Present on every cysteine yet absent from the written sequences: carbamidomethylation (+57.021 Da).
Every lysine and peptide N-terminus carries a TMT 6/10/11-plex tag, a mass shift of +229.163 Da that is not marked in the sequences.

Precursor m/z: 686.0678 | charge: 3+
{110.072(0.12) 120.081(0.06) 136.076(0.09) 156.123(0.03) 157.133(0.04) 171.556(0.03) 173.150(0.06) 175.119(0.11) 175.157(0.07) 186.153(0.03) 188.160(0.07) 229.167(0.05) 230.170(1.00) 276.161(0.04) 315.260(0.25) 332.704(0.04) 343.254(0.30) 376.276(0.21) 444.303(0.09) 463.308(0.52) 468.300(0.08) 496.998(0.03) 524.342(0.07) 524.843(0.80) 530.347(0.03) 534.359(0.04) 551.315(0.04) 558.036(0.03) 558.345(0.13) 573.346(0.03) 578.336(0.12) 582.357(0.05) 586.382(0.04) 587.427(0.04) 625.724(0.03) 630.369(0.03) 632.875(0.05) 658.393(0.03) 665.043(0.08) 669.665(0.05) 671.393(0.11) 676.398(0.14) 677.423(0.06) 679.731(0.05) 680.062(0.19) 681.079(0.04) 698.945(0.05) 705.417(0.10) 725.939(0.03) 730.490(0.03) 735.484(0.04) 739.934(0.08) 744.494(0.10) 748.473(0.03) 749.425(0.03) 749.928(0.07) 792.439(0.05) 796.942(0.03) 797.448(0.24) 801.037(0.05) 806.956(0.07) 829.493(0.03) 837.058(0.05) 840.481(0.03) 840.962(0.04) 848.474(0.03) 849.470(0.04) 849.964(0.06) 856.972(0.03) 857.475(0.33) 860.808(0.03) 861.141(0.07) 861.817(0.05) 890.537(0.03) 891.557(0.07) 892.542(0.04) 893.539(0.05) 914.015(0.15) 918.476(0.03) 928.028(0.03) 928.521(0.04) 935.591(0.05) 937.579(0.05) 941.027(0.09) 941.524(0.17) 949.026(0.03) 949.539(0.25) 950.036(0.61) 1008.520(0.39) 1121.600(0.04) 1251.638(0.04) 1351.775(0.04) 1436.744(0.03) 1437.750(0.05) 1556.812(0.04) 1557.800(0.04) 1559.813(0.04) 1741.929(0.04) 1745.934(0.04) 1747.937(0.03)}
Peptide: ITNFSTDIKDSK, probability 99%
Mods: only the fixed ones | Formula: C83[13C]12H157N18[15N]3O28 | Precursor mass error: -0.2 ppm | Intensity explained: 57% | Bonds covered: 11 of 11 | Taxon: Mus musculus | Observed mass: 2055.182 Da
Fragment ions:
376.276 → y1+
463.308 → y2+
578.336 → y3+
935.591 → y4+
468.300 → y4++
524.843 → y5++
582.357 → y6++
632.875 → y7++
1351.775 → y8+
676.398 → y8++
749.928 → y9++
806.956 → y10++
857.475 → y11++
343.254 → b1+
444.303 → b2+
558.345 → b3+
705.417 → b4+
792.439 → b5+
1008.520 → b7+
1121.600 → b8+
739.934 → b9++
797.448 → b10++
840.962 → b11++
573.346 → y6-H2O++
848.474 → y11-H2O++
315.260 → a1+
530.347 → a3+
677.423 → a4+
680.062 → parent-H2O+++
120.081 → imm. F
230.170 → tag ion

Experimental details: Source species: Mus musculus. The study asks how loss of the tRNA-modifying Elongator subunit Elp3 changes the proteome of mouse bone marrow myeloid progenitors. Three pooled control (Elp3fl/fl) and three Elp3-deficient (Elp3fl/fl vav-iCre) samples were labelled with TMT 6-plex, combined and analysed together. Recorded for this sample: material: bone marrow myeloid progenitor cells (Lineage- Sca1- Kit+); genotypes mixed: control (Elp3 floxed) and Elp3-deficient (Elp3 floxed vav-iCre), 3 each. The proteins underwent trypsin digestion. Spectra were acquired on Q Exactive.